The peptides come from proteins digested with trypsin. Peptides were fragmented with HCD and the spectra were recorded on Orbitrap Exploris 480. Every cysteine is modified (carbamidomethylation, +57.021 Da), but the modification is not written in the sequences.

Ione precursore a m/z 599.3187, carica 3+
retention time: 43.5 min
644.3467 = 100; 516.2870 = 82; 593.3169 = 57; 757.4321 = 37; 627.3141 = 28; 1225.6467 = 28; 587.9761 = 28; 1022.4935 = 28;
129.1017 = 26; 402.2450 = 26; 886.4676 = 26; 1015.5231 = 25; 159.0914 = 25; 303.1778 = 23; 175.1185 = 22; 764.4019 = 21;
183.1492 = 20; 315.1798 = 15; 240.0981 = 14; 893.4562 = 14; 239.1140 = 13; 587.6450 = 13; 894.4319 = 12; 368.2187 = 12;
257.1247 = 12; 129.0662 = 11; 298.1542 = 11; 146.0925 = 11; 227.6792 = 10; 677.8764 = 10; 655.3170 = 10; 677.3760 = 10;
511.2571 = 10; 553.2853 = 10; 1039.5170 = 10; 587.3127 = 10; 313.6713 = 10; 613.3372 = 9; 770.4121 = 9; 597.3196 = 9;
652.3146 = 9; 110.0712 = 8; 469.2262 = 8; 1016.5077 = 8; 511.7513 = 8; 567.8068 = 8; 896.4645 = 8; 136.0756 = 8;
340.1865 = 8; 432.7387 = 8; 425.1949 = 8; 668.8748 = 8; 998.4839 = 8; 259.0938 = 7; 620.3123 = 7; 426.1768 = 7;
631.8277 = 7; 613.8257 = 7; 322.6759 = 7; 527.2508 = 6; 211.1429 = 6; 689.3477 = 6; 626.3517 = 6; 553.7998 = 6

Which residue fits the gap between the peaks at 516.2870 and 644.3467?
With a residue mass of 128.0586, glutamine (Q) matches the gap of 128.0597.

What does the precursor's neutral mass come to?
First m/z − 1.00728, then × 3: 1794.934 Da.

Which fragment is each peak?
159.09	Imm-W
175.12	y1
183.15	int PI-CO
211.14	int PI
239.11	b2-H2O
240.10	b2-NH3
257.12	b2
259.09	int EE
303.18	y2
315.18	int WK
322.68	y5++
340.19	int PIE
402.25	y3
425.19	b3-H2O
426.18	b3-NH3
469.23	int PIEE
511.26	b8-H2O++
511.75	b8-NH3++
516.29	y4
553.29	b4-H2O
567.81	b9-H2O++
593.32	p-H2O+++
613.34	y10++
627.31	y5-NH3
631.83	b10-H2O++
644.35	y5
668.87	y11-NH3++
677.38	y11++
677.88	y11++ isotope
689.35	b11-NH3++
757.43	y6
764.40	b6-NH3
770.41	y12++
886.47	y7
893.46	b7-NH3
998.48	y8-NH3
1015.52	y8
1022.49	b8-NH3
1039.52	b8
1225.65	y10

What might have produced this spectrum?
QQWKPIEELQNVQR, very strong, 99%

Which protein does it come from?
Normal mucosa of esophagus-specific gene 1 protein (NMES1, Q9C002), residues 67 to 80.

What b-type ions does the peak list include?
b2 and b8.

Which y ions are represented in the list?
y1, y2, y3, y4, y5, y6, y7, y8, y10, y11 and y12.